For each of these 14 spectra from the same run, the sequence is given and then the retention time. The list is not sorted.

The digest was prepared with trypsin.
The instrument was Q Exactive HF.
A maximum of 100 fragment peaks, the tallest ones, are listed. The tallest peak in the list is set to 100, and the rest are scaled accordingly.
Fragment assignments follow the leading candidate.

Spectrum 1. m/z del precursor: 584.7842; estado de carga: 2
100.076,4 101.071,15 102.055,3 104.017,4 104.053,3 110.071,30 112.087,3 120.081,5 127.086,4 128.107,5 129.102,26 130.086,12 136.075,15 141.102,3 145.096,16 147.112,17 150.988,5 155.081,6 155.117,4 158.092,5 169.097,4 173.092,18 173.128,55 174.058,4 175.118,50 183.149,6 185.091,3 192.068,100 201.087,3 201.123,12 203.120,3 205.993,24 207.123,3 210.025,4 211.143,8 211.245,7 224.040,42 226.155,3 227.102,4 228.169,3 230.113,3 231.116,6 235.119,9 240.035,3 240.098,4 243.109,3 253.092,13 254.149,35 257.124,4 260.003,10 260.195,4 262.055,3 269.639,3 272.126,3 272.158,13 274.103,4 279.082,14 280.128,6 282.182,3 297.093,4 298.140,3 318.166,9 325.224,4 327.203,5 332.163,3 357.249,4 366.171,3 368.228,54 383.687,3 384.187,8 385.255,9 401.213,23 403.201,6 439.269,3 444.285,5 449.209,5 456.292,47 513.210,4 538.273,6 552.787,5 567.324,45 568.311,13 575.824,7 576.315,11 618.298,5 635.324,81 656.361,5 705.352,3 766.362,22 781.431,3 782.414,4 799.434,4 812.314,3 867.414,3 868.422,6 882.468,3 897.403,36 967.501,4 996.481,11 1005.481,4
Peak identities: {"175.118": "y1", "401.213": "y3", "538.273": "y4", "635.324": "y5", "318.166": "y5^2", "766.362": "y6", "383.687": "y6^2", "897.403": "y7", "449.209": "y7^2", "996.481": "y8", "173.092": "b2", "272.158": "b3", "403.201": "b4", "158.092": "y1-17", "384.187": "y3-17", "618.298": "y5-17", "155.081": "b2-18", "254.149": "b3-18", "145.096": "a2", "332.163": "internal TVM", "102.055": "immonium E", "104.053": "immonium M", "110.071": "immonium H", "112.087": "immonium R-17"}
Likeliest peptide: ATVMMPHPER [99%]
tR = 23.7 min

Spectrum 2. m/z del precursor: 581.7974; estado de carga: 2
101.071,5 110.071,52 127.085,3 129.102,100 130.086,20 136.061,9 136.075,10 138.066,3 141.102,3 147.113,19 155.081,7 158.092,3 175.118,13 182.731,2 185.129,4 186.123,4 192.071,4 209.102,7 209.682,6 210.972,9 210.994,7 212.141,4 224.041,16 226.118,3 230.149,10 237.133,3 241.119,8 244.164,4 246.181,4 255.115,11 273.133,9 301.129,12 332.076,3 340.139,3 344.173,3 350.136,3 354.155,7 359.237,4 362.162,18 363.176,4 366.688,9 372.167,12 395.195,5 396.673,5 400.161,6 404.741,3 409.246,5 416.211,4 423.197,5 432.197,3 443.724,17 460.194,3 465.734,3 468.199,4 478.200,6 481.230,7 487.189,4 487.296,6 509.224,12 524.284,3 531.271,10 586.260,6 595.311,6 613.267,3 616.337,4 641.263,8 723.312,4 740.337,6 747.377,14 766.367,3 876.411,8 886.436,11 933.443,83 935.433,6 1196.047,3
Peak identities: {"175.118": "y1", "359.237": "y3", "487.296": "y4", "616.337": "y5", "747.377": "y6", "876.411": "y7", "933.443": "y8", "531.271": "y9^2", "230.149": "b2", "416.211": "b4", "158.092": "y1-17", "212.141": "b2-18", "101.071": "immonium Q"}
Likeliest peptide: TKGEMEQALR [99%]
tR = 19.8 min

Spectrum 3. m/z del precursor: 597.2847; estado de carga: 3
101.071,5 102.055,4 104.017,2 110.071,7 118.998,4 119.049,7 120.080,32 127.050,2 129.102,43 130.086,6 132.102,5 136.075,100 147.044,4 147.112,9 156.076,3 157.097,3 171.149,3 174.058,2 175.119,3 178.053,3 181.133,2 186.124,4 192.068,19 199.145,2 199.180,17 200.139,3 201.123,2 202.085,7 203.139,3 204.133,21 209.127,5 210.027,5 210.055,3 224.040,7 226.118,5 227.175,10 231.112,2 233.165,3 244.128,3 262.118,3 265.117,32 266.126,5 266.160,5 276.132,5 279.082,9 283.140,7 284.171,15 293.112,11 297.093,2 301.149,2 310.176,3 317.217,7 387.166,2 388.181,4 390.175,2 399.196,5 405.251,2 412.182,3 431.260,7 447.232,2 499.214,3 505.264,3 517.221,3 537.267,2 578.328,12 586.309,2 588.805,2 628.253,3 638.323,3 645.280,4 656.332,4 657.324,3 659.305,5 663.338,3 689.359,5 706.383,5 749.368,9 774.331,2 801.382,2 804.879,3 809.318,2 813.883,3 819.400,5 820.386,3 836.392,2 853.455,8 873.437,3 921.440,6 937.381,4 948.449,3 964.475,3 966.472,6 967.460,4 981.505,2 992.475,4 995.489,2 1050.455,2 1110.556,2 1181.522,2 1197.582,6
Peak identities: {"147.112": "y1", "204.133": "y2", "317.217": "y3", "431.260": "y4", "578.328": "y5", "706.383": "y6", "853.455": "y7", "981.505": "y8", "1110.556": "y9", "1197.582": "y10", "663.338": "y11^2", "749.368": "y13^2", "813.883": "y14^2", "293.112": "b2", "809.318": "b7", "937.381": "b8", "129.102": "y1-18", "130.086": "y1-17", "186.124": "y2-18", "689.359": "y6-17", "964.475": "y8-17", "804.879": "y14-18^2", "265.117": "a2", "244.128": "internal DK", "262.118": "internal FN", "276.132": "internal QF", "301.149": "internal GDK", "388.181": "internal GDKS", "390.175": "internal QFN", "101.071": "immonium Q", "102.055": "immonium E", "120.080": "immonium F", "136.075": "immonium Y"}
Likeliest peptide: YEGDKSEQFQFNIGK [99%]
tR = 35.6 min

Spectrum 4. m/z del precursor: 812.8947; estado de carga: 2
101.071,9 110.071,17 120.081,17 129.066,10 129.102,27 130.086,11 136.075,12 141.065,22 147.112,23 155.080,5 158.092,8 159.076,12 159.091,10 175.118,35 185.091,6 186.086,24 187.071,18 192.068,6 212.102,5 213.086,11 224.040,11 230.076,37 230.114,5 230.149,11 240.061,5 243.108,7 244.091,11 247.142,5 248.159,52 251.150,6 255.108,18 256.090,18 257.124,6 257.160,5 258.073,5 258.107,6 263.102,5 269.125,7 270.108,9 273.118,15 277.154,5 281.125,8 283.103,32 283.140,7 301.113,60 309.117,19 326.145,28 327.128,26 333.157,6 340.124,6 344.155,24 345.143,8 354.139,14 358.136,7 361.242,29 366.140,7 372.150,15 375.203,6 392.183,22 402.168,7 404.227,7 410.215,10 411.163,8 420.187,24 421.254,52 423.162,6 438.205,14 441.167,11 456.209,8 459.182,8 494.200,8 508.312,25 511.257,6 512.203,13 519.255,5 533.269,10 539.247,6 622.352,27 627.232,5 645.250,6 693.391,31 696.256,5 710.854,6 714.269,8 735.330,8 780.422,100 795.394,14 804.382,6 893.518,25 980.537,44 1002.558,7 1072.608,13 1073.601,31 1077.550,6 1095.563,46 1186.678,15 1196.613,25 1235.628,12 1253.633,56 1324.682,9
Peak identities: {"147.112": "y1", "248.159": "y2", "361.242": "y3", "508.312": "y4", "622.352": "y5", "693.391": "y6", "780.422": "y7", "980.537": "y9", "1095.563": "y10", "1196.613": "y11", "1253.633": "y12", "1324.682": "y13", "187.071": "b2", "244.091": "b3", "301.113": "b4", "372.150": "b5", "645.250": "b8", "129.102": "y1-18", "130.086": "y1-17", "230.149": "y2-18", "1077.550": "y10-18", "1235.628": "y12-18", "710.854": "y15-18^2", "283.103": "b4-18", "354.139": "b5-18", "411.163": "b6-18", "512.203": "b7-18", "627.232": "b8-18", "714.269": "b9-18", "159.076": "a2", "273.118": "a4", "344.155": "a5", "804.382": "parent-17^2", "101.071": "internal GA-28", "129.066": "internal GA", "158.092": "internal AN-28", "186.086": "internal AN", "212.102": "internal AGT-18", "230.076": "internal DGG", "230.114": "internal AGT", "243.108": "internal GGAG", "333.157": "internal ANF", "375.203": "internal NFI", "420.187": "internal SANF", "120.081": "immonium F"}
Likeliest peptide: ADGGAGTDSISANFITK [99%]
tR = 37.6 min

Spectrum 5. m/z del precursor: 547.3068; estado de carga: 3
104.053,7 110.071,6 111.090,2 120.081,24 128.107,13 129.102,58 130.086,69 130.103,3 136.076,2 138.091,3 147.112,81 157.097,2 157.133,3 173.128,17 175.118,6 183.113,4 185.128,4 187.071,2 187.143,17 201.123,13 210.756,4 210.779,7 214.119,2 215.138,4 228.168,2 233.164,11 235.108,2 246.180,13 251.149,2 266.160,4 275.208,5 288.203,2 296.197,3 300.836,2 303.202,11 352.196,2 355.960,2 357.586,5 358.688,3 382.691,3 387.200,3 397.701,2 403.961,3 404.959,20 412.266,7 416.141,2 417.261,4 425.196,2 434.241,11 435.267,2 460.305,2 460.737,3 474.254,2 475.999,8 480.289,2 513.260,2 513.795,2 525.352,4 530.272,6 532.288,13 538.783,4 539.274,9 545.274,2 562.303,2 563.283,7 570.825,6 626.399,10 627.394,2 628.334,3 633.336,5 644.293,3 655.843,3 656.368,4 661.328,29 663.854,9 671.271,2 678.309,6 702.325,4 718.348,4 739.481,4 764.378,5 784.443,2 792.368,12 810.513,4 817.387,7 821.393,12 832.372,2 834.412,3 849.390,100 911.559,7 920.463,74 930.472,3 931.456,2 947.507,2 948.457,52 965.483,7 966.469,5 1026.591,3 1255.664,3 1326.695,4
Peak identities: {"147.112": "y1", "275.208": "y2", "412.266": "y3", "525.352": "y4", "626.399": "y5", "739.481": "y6", "810.513": "y7", "911.559": "y8", "1026.591": "y9", "513.795": "y9^2", "570.825": "y10^2", "1255.664": "y11", "628.334": "y11^2", "1326.695": "y12", "663.854": "y12^2", "201.123": "b2", "129.102": "y1-18", "130.086": "y1-17", "562.303": "y10-17^2", "183.113": "b2-18", "296.197": "b3-18", "173.128": "a2", "352.196": "internal TLH", "416.141": "internal ADND", "480.289": "internal TLHK", "110.071": "immonium H", "130.103": "y1-18 13C"}
Likeliest peptide: VTIADNDTALTLHKK [99%]
Probably mixed in: FLRDEMGVK (2+, m/z 547.79): y2 246.180, y3 303.202, b3 417.261, y4 434.241, b4 532.288, y5 563.283, b5 661.328, y6 678.309, b6 792.368, y7 834.412, b7 849.390, b8 948.457
tR = 25.6 min

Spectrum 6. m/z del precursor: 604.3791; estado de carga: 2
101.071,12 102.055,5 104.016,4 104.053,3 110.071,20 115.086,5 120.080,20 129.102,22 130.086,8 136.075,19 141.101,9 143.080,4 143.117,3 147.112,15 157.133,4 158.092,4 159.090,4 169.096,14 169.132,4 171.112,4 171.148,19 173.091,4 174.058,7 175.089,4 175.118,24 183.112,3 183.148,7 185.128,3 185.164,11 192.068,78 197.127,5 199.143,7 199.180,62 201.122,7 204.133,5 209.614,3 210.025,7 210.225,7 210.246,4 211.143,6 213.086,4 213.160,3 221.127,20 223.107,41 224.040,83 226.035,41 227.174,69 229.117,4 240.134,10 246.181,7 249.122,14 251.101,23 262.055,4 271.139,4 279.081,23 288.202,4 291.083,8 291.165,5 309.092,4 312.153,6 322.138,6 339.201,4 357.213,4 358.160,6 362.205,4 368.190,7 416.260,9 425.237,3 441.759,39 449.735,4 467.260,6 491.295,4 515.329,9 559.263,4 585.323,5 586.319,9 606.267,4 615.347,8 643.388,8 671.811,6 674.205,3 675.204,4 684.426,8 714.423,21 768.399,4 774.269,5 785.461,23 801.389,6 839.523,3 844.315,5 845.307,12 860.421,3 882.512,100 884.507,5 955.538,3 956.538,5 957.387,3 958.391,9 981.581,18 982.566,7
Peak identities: {"175.118": "y1", "416.260": "y4", "515.329": "y5", "643.388": "y6", "714.423": "y7", "785.461": "y8", "882.512": "y9", "441.759": "y9^2", "981.581": "y10", "491.295": "y10^2", "227.174": "b2", "158.092": "y1-17", "199.180": "a2", "240.134": "internal PAA", "271.139": "internal AAQ", "339.201": "internal VPAA", "368.190": "internal PAAQ", "467.260": "internal PAAQV", "101.071": "immonium Q"}
Likeliest peptide: IIVPAAQVAAVR [99%]
Probably mixed in: SYAAEPDVLIK (2+, m/z 603.32): y1 147.112, b2 251.101, b3 322.138, y6 684.426, y8 884.507, y9 955.538
tR = 35.7 min

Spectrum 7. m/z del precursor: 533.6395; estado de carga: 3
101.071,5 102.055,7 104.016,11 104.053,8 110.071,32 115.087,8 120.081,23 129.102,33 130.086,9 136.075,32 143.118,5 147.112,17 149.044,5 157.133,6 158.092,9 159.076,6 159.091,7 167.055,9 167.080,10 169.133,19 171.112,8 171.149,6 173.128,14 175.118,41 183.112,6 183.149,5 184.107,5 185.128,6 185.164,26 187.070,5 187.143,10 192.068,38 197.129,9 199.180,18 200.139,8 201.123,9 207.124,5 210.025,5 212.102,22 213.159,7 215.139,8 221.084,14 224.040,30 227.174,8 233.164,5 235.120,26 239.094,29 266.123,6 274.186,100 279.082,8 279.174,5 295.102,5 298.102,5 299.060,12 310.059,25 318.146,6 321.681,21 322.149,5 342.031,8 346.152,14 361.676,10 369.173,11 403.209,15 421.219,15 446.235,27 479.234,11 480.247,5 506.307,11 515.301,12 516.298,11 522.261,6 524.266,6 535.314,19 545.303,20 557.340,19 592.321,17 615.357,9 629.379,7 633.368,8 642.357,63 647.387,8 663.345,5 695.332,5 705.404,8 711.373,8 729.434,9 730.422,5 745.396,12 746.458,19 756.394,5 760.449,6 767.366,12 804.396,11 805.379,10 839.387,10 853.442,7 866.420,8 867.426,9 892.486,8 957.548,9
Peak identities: {"175.118": "y1", "274.186": "y2", "446.235": "y4", "545.303": "y5", "642.357": "y6", "321.681": "y6^2", "756.394": "y7", "853.442": "y8", "213.159": "b2", "633.368": "b6", "746.458": "b7", "957.548": "b9", "158.092": "y1-17", "615.357": "b6-18", "185.164": "a2", "322.149": "internal PHS", "369.173": "internal PVGD", "421.219": "internal VPHS", "110.071": "immonium H"}
Likeliest peptide: LVPHSVLPNPVGDVR [99%]
tR = 35.5 min

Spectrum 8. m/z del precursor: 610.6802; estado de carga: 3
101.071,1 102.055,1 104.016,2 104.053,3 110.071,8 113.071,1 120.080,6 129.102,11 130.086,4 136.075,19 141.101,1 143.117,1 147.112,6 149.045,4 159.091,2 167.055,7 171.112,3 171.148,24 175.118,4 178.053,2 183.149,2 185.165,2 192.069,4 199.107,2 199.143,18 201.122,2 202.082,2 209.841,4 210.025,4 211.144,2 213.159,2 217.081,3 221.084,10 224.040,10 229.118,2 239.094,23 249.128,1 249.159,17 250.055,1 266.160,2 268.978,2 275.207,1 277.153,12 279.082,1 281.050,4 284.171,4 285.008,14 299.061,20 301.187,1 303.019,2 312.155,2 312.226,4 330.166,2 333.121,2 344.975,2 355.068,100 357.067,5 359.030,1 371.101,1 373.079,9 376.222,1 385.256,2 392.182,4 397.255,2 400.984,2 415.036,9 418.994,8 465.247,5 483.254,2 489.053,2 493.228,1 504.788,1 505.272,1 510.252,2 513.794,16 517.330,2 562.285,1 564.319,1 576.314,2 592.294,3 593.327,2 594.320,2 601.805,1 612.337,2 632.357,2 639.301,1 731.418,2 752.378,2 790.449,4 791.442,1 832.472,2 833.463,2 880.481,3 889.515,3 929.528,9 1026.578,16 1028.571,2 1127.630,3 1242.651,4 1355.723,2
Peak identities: {"147.112": "y1", "275.207": "y2", "517.330": "y4", "632.357": "y5", "731.418": "y6", "832.472": "y7", "929.528": "y8", "1026.578": "y9", "513.794": "y9^2", "1127.630": "y10", "564.319": "y10^2", "1242.651": "y11", "1355.723": "y12", "199.143": "b2", "312.226": "b3", "129.102": "y1-18", "130.086": "y1-17", "504.788": "y9-18^2", "505.272": "y9-17^2", "833.463": "b15-18^2", "171.148": "a2", "312.155": "internal LDT-18", "330.166": "internal LDT", "376.222": "internal VLY", "392.182": "internal YLD", "493.228": "internal YLDT", "510.252": "internal PPTVD", "102.055": "immonium E", "136.075": "immonium Y"}
Likeliest peptide: VVLYLDTPPTVDELKK [99%]
tR = 41.9 min

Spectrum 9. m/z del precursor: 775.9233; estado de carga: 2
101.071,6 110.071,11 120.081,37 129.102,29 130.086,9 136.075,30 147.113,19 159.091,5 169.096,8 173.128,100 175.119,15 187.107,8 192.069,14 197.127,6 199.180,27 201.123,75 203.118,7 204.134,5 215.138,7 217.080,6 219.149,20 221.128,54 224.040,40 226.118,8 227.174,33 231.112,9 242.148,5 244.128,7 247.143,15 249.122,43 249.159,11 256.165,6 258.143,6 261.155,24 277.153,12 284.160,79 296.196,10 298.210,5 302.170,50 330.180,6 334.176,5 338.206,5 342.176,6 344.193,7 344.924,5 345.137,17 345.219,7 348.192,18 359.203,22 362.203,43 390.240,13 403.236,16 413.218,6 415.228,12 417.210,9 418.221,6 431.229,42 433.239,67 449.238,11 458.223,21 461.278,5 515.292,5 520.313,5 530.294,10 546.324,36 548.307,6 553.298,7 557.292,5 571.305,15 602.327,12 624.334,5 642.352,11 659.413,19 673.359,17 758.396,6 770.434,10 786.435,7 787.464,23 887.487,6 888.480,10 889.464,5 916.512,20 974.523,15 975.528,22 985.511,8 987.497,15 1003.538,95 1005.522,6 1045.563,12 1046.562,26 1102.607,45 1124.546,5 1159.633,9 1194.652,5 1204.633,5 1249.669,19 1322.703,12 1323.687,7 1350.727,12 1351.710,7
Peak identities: {"147.113": "y1", "261.155": "y2", "362.203": "y3", "433.239": "y4", "546.324": "y5", "659.413": "y6", "787.464": "y7", "916.512": "y8", "1003.538": "y9", "1102.607": "y10", "1249.669": "y11", "1350.727": "y12", "201.123": "b2", "302.170": "b3", "449.238": "b4", "548.307": "b5", "1005.522": "b9", "129.102": "y1-18", "130.086": "y1-17", "244.128": "y2-17", "344.193": "y3-18", "415.228": "y4-18", "770.434": "y7-17", "284.160": "b3-18", "431.229": "b4-18", "530.294": "b5-18", "173.128": "a2", "520.313": "a5", "169.096": "internal VS-18", "187.107": "internal VS", "197.127": "internal LT-18", "199.180": "internal LL-28", "215.138": "internal LT", "217.080": "internal SE", "219.149": "internal FV-28", "221.128": "internal TF-28", "227.174": "internal LL", "231.112": "internal TF-18", "242.148": "internal QL", "247.143": "internal FV", "249.122": "internal TF", "298.210": "internal LLA", "330.180": "internal TFV-18", "334.176": "internal FVS", "345.137": "internal SEQ", "348.192": "internal TFV", "458.223": "internal SEQL", "461.278": "internal LTFV", "101.071": "immonium Q", "120.081": "immonium F"}
Likeliest peptide: SLTFVSEQLLATNK [99%]
tR = 46.6 min

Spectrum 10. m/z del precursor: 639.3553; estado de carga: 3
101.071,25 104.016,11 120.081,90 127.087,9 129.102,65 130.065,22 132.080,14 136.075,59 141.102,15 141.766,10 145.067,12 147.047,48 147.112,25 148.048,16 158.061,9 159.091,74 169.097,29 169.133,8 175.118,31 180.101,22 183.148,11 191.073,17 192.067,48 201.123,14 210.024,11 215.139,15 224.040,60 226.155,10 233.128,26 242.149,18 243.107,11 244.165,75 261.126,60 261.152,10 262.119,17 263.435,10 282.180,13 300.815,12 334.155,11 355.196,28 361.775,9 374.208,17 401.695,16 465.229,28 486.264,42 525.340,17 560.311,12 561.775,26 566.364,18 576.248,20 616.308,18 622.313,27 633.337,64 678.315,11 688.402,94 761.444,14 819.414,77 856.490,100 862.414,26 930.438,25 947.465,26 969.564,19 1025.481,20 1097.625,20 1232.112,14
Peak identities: {"147.112": "y1", "244.165": "y2", "486.264": "y4", "633.337": "y5", "819.414": "y6", "947.465": "y7", "226.155": "b2", "525.340": "b5", "688.402": "b6", "856.490": "b8", "969.564": "b9", "1097.625": "b10", "129.102": "y1-18", "355.196": "y3-17", "616.308": "y5-17", "401.695": "y6-17^2", "930.438": "y7-17", "141.102": "internal PA-28", "169.097": "internal PA", "201.123": "internal SL", "242.149": "internal LQ", "243.107": "internal NQ", "262.119": "internal FN", "282.180": "internal PAL", "334.155": "internal WF", "374.208": "internal LYP", "101.071": "immonium Q", "120.081": "immonium F", "136.075": "immonium Y", "159.091": "immonium W"}
Likeliest peptide: KPVSLYPALQWFNQPK [99%]
tR = 50.3 min

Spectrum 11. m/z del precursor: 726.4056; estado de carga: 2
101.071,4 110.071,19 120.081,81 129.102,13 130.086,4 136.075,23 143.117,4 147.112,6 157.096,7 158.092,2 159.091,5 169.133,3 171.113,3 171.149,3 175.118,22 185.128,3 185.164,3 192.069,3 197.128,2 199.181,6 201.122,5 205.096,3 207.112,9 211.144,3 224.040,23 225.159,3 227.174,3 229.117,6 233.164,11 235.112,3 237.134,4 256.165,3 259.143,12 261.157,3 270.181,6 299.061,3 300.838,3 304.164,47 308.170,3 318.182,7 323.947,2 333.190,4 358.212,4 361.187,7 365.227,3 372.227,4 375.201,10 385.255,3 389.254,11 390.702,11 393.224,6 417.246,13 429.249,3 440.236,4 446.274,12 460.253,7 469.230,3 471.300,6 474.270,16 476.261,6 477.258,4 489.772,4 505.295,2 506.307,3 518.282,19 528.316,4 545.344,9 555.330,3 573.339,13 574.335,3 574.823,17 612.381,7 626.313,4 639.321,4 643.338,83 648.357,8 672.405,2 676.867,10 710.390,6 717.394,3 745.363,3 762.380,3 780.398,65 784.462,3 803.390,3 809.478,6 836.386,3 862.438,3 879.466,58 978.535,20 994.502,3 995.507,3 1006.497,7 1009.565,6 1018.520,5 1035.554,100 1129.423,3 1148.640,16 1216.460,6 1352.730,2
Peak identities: {"175.118": "y1", "643.338": "y5", "780.398": "y6", "390.702": "y6^2", "879.466": "y7", "440.236": "y7^2", "978.535": "y8", "489.772": "y8^2", "648.357": "y11^2", "1352.730": "y12", "676.867": "y12^2", "157.096": "b2", "304.164": "b3", "417.246": "b4", "474.270": "b5", "573.339": "b6", "672.405": "b7", "1035.554": "b10", "518.282": "b10^2", "1148.640": "b11", "574.823": "b11^2", "158.092": "y1-17", "626.313": "y5-17", "762.380": "y6-18", "862.438": "y7-17", "1018.520": "y9-17", "555.330": "b6-18", "129.102": "a2", "389.254": "a4", "446.274": "a5", "545.344": "a6", "717.394": "parent-18^2", "143.117": "internal IG-28", "171.113": "internal IG", "205.096": "internal GF", "233.164": "internal FI-28", "237.134": "internal VH", "256.165": "internal GVV", "261.157": "internal FI", "270.181": "internal IGV", "318.182": "internal GFI", "375.201": "internal GFIG", "393.224": "internal GVVH", "469.230": "internal PELE", "110.071": "immonium H", "120.081": "immonium F"}
Likeliest peptide: VGFIGVVHPELER [99%]
tR = 38.9 min

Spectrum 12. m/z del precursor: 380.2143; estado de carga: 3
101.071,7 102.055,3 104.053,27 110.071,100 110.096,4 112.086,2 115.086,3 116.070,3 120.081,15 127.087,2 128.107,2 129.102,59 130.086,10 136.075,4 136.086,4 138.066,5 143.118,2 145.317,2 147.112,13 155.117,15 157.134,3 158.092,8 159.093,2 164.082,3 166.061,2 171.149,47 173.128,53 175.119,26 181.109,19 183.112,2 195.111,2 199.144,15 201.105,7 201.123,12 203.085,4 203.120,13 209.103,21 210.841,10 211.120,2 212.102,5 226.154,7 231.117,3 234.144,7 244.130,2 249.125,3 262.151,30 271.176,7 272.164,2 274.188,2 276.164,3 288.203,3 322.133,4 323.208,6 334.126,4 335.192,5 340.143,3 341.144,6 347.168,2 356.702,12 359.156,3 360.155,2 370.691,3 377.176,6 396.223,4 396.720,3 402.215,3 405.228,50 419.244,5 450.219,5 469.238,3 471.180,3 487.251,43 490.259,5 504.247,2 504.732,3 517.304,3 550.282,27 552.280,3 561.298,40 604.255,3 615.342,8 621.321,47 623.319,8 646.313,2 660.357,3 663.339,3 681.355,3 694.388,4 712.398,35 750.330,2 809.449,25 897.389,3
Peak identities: {"147.112": "y1", "487.251": "y4", "244.130": "y4^2", "615.342": "y5", "712.398": "y6", "356.702": "y6^2", "809.449": "y7", "405.228": "y7^2", "199.144": "b2", "129.102": "y1-18", "130.086": "y1-17", "469.238": "y4-18", "694.388": "y6-18", "396.223": "y7-18^2", "396.720": "y7-17^2", "171.149": "a2", "323.208": "internal PPK", "341.144": "internal PNE", "102.055": "immonium E", "104.053": "immonium M"}
Likeliest peptide: VVMPPKPNEK [99%]
tR = 19.3 min

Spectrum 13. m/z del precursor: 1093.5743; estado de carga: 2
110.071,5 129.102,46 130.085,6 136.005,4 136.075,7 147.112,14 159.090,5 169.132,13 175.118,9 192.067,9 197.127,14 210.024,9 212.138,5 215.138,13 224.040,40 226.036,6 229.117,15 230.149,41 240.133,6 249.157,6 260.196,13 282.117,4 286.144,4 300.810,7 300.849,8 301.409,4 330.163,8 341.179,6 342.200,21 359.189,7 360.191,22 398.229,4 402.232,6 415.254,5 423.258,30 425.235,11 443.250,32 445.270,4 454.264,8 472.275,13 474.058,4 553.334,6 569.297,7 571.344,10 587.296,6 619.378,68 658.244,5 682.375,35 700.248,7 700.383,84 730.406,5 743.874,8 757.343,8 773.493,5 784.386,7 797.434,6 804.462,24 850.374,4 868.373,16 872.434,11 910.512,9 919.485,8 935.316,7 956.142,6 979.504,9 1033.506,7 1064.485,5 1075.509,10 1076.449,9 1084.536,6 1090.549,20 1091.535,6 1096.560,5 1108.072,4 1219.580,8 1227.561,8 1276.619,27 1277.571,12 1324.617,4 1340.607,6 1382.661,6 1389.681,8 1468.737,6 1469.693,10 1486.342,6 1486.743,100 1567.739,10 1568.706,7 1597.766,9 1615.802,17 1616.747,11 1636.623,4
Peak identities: {"147.112": "y1", "260.196": "y2", "423.258": "y3", "619.378": "y5", "804.462": "y7", "919.485": "y8", "1033.506": "y9", "1090.549": "y10", "1219.580": "y11", "1276.619": "y12", "1389.681": "y13", "1486.743": "y14", "743.874": "y14^2", "1615.802": "y15", "872.434": "y16^2", "979.504": "y18^2", "229.117": "b2", "342.200": "b3", "443.250": "b4", "571.344": "b5", "700.383": "b6", "797.434": "b7", "910.512": "b8", "1382.661": "b13", "1567.739": "b15", "784.386": "b15^2", "129.102": "y1-18", "130.085": "y1-17", "730.406": "y6-17", "1468.737": "y14-18", "1469.693": "y14-17", "1597.766": "y15-18", "425.235": "b4-18", "553.334": "b5-18", "682.375": "b6-18", "415.254": "a4", "169.132": "internal PV-28", "197.127": "internal PV", "212.138": "internal TK-18", "215.138": "internal LT", "230.149": "internal TK", "330.163": "internal DLT", "341.179": "internal TKE-18", "359.189": "internal TKE", "360.191": "internal PVY", "472.275": "internal LTKE", "136.075": "immonium Y"}
Likeliest peptide: IDLTKEPLGEGNDGQPVYLK [99%]
tR = 39.4 min

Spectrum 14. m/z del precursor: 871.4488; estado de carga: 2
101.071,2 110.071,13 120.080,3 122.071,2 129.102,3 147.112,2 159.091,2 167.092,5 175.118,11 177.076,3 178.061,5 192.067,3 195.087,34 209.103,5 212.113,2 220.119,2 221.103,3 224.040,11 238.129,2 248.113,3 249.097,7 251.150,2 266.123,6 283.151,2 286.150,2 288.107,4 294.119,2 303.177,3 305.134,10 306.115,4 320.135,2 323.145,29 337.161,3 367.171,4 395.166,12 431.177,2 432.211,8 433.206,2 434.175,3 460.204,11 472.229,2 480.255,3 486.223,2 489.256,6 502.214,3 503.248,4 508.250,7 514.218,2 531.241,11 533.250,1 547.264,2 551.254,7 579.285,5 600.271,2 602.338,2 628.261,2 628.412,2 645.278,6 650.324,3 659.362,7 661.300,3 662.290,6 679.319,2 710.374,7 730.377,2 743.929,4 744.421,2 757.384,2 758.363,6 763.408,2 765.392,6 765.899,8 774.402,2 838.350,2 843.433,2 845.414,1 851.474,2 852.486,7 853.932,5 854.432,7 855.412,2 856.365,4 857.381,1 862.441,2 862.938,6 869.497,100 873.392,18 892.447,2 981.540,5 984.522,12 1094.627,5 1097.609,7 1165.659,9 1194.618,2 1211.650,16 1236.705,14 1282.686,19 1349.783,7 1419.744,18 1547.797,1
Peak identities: {"175.118": "y1", "303.177": "y2", "489.256": "y3", "602.338": "y4", "659.362": "y5", "869.497": "y7", "984.522": "y8", "1097.609": "y9", "1211.650": "y10", "1282.686": "y11", "1419.744": "y12", "710.374": "y12^2", "1547.797": "y13", "774.402": "y13^2", "195.087": "b2", "323.145": "b3", "460.204": "b4", "531.241": "b5", "645.278": "b6", "758.363": "b7", "873.392": "b8", "286.150": "y2-17", "472.229": "y3-17", "1194.618": "y10-17", "177.076": "b2-18", "305.134": "b3-18", "306.115": "b3-17", "514.218": "b5-17", "628.261": "b6-17", "856.365": "b8-17", "167.092": "a2", "432.211": "a4", "503.248": "a5", "730.377": "a7", "862.441": "parent-18^2", "862.938": "parent-17^2", "209.103": "internal HA", "238.129": "internal HQ-28", "266.123": "internal HQ", "337.161": "internal QHA", "101.071": "immonium Q", "110.071": "immonium H", "159.091": "immonium W"}
Likeliest peptide: GHQHANLDPLGLWQR [99%]
tR = 40.5 min